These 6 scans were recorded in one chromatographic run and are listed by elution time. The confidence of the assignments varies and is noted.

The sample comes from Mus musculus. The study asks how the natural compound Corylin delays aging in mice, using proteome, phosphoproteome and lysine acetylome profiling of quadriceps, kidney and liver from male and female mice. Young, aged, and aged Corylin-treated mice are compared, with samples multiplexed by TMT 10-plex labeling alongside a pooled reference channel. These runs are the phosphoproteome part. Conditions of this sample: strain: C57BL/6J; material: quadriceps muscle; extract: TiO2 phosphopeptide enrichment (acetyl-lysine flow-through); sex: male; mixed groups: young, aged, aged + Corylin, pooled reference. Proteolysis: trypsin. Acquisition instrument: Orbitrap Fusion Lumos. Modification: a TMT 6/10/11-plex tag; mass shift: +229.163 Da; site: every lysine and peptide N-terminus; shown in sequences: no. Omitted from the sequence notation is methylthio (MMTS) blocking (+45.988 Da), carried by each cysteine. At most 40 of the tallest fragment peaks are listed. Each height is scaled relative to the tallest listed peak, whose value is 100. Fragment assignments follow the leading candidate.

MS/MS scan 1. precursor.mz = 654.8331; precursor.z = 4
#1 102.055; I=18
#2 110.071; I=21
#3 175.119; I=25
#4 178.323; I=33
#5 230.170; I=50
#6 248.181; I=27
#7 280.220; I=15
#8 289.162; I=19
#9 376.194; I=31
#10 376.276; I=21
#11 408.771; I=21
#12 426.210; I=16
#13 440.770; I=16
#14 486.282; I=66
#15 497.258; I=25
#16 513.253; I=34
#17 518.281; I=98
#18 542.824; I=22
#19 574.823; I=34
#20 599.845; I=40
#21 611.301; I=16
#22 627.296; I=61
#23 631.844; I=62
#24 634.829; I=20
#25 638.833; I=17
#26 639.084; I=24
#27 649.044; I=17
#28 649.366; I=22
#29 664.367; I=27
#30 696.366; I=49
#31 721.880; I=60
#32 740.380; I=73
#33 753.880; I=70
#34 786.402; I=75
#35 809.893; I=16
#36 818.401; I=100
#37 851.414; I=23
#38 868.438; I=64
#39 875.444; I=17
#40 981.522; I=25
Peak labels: 175.119 -> y(1) +R | 289.162 -> y(2) +N | 376.194 -> y(3) +S | 513.253 -> y(4) +H | 627.296 -> y(5) +N | 740.380 -> y(6) +L | 868.438 -> y(7) +Q | 981.522 -> y(8) +I | 851.414 -> y(7)-17 | 426.210 -> y(7)-17^2 | 809.893 -> b(10)-17^2 | 102.055 -> immonium E | 110.071 -> immonium H | 230.170 -> intact tag
Possible peptides:
  KMEGDLNEMEIQLNHSNR [probable]
Modified residues: only the fixed ones
Formula: C103[13C]8H184N30[15N]2O36S2
Cleavages seen: 8 of 17
Precursor neutral mass: 2615.303 Da

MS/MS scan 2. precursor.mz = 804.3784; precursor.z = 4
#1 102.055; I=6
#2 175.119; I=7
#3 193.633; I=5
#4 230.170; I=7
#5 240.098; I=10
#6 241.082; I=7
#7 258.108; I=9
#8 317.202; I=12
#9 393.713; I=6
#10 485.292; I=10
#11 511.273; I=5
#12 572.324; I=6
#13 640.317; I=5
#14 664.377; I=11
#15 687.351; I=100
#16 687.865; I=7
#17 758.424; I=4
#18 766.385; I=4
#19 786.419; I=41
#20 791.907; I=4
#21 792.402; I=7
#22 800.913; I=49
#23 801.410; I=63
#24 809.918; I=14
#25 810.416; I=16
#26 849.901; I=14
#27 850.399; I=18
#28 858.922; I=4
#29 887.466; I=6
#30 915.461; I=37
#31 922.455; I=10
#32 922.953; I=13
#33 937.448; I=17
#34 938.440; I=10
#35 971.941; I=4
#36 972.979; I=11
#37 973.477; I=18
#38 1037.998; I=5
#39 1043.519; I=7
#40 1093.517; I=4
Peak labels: 175.119 -> y(1) +R | 511.273 -> y(4) +AHQ | 640.317 -> y(5) +E | 937.448 -> y(8) +PAE | 849.901 -> y(14)^2 | 317.202 -> b(1) +S | 485.292 -> b(3) +PA | 572.324 -> b(4) +S | 687.351 -> b(5) +D | 786.419 -> b(6) +V | 687.865 -> y(12)-98^2 | 800.913 -> y(14)-98^2 | 922.455 -> y(17)-98^2 | 972.979 -> y(18)-98^2 | 758.424 -> a(6) | 240.098 -> internal-QE-18 | 258.108 -> internal-QE | 102.055 -> immonium E | 230.170 -> intact tag | 801.410 -> y(14)-98^2 isotope | 850.399 -> y(14)^2 isotope | 922.953 -> y(17)-98^2 isotope | 973.477 -> y(18)-98^2 isotope
Possible peptides:
  SPASDVQQETGADPEVRLS(ph)PAEEAHQR selected as M+1 [confident]
Modified residues: phosphorylation on S19
Formula: C127[13C]4H211N39[15N]O52P
Cleavages seen: 10 of 26
Protein's organism: Mus musculus
Precursor neutral mass: 3213.484 Da (M+1 peak)

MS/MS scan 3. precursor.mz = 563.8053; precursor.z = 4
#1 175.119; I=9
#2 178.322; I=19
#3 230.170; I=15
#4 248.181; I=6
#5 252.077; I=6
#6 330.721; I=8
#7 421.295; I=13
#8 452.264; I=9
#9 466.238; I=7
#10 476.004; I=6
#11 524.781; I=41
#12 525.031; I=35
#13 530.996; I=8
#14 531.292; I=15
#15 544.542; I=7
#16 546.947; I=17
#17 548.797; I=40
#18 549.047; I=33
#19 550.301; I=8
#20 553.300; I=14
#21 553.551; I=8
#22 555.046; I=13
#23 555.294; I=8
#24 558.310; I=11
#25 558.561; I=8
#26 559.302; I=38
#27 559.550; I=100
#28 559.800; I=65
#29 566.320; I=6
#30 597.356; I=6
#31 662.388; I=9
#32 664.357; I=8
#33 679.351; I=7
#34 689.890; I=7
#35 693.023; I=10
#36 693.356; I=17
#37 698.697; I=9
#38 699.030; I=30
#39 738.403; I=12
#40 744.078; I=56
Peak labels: 175.119 -> y(1) +R | 330.721 -> y(3)^2 +QK | 466.238 -> y(9)^3 | 546.947 -> y(11)^3 +LE | 550.301 -> b(7)^2 | 664.357 -> b(9)^2 +VE | 597.356 -> b(3)-17 | 559.302 -> p-18^4 | 559.550 -> p-17^4 | 230.170 -> intact tag | 559.800 -> p-17^4 isotope
Possible peptides:
  VRELENEVENEQKR with a sodium ion in place of a proton (+21.982 Da) (unlocalised) [unlikely]
Precursor neutral mass: 2251.192 Da

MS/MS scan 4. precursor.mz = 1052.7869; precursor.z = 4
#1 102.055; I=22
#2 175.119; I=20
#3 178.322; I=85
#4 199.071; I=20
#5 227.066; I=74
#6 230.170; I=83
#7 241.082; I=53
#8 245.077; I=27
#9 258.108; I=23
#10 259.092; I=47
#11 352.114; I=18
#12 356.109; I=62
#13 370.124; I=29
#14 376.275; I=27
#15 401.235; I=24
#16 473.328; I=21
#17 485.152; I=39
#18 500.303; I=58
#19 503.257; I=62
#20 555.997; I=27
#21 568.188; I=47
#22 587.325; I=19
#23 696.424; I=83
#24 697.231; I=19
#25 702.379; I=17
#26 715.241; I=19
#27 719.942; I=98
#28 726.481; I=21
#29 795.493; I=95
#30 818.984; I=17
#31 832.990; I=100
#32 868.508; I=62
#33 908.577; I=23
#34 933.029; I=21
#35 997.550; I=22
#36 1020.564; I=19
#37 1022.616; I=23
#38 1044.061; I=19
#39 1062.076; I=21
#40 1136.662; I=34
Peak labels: 175.119 -> y(1) +R | 503.257 -> y(5) | 587.325 -> y(9)^2 | 401.235 -> b(2) +GN | 500.303 -> b(3) +V | 696.424 -> b(5) +PV | 795.493 -> b(6) +V | 908.577 -> b(7) +L | 1022.616 -> b(8) +N | 1136.662 -> b(9) +N | 1020.564 -> y(16)-18^2 | 102.055 -> immonium E | 230.170 -> intact tag
Possible peptides:
  GNVPVVLNNPY(ph)SENEQSPASGKQSPTKN(deam)GSPSR [probable]
Modified residues: phosphorylation on Y11 and deamidation on N28
Formula: C168[13C]12H291N47[15N]3O63P
Cleavages seen: 10 of 32
Protein's organism: Mus musculus
Precursor neutral mass: 4207.118 Da

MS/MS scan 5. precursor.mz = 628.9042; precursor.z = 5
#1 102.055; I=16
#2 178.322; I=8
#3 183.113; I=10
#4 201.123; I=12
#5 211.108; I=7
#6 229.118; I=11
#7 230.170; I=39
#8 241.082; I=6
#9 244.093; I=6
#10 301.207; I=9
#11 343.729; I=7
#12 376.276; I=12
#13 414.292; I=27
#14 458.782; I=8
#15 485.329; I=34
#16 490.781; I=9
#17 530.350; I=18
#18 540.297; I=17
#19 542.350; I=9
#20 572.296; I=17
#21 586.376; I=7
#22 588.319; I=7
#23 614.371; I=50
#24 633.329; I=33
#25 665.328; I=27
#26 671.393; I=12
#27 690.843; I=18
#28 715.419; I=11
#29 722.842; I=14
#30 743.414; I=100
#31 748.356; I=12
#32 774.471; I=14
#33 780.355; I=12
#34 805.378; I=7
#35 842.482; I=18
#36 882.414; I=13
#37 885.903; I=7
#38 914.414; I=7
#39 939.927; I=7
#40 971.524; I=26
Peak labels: 376.276 -> y(1) +K | 530.350 -> y(3) +PG | 343.729 -> y(4)^2 +R | 490.781 -> y(6)^2 +FM(ox) | 572.296 -> y(7)^2 +M(diox) | 665.328 -> y(9)^2 +GE | 722.842 -> y(10)^2 +D | 780.355 -> y(11)^2 +D | 885.903 -> y(13)^2 +PN | 914.414 -> y(14)^2 +G | 301.207 -> b(1) +A | 414.292 -> b(2) +L | 485.329 -> b(3) +A | 614.371 -> b(4) +E | 743.414 -> b(5) +E | 842.482 -> b(6) +V | 971.524 -> b(7) +E | 458.782 -> y(6)-64^2 | 540.297 -> y(7)-64^2 | 633.329 -> y(9)-64^2 | 690.843 -> y(10)-64^2 | 748.356 -> y(11)-64^2 | 882.414 -> y(14)-64^2 | 586.376 -> a(4) | 715.419 -> a(5) | 201.123 -> internal-EV-28 | 211.108 -> internal-EV-18 | 229.118 -> internal-EV | 244.093 -> internal-QD | 102.055 -> immonium E | 230.170 -> intact tag
Possible peptides:
  ALAEEVEVQDGPNDDGEM(diox)FM(ox)RPGK [probable]
Modified residues: dioxidation on M18 and oxidation on M20
Formula: C126[13C]8H212N32[15N]2O48S2
Cleavages seen: 17 of 23
Protein's organism: Mus musculus
Precursor neutral mass: 3139.485 Da

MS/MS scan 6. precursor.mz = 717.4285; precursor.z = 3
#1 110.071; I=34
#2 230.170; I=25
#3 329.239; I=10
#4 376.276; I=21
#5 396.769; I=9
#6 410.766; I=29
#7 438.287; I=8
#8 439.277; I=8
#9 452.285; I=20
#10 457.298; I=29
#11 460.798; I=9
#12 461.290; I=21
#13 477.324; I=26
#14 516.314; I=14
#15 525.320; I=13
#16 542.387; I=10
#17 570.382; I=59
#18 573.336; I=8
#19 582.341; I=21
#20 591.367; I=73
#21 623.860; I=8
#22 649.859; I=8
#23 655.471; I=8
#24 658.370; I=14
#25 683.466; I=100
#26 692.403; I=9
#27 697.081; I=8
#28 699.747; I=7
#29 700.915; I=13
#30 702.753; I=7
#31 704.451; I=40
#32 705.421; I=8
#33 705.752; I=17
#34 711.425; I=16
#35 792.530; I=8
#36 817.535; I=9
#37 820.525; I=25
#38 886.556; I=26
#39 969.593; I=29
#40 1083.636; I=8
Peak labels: 376.276 -> y(1) +K | 477.324 -> y(2) +T | 591.367 -> y(3) +N | 704.451 -> y(4) +I | 817.535 -> y(5) +L | 886.556 -> y(6) +S(-h2o) | 329.239 -> b(1) +V | 457.298 -> b(2) +Q | 570.382 -> b(3) +L | 683.466 -> b(4) +L | 820.525 -> b(5) +H | 410.766 -> b(5)^2 | 461.290 -> b(6)^2 +T | 525.320 -> b(7)^2 +Q | 582.341 -> b(8)^2 +N | 969.593 -> y(7)-18 | 1083.636 -> y(8)-18 | 452.285 -> b(6)-18^2 | 516.314 -> b(7)-18^2 | 573.336 -> b(8)-18^2 | 623.860 -> b(9)-18^2 | 658.370 -> b(10)-18^2 | 542.387 -> a(3) | 655.471 -> a(4) | 792.530 -> a(5) | 711.425 -> p-18^3 | 110.071 -> immonium H | 230.170 -> intact tag
Possible peptides:
  VQLLHTQNTS(-h2o)LINTK [likely]
  VQLLHTQNT(-h2o)SLINTK [unlikely]
  VQLLHT(-h2o)QNTSLINTK [unlikely]
Positional isomers that this scan does not fully resolve.
Precursor neutral mass: 2149.264 Da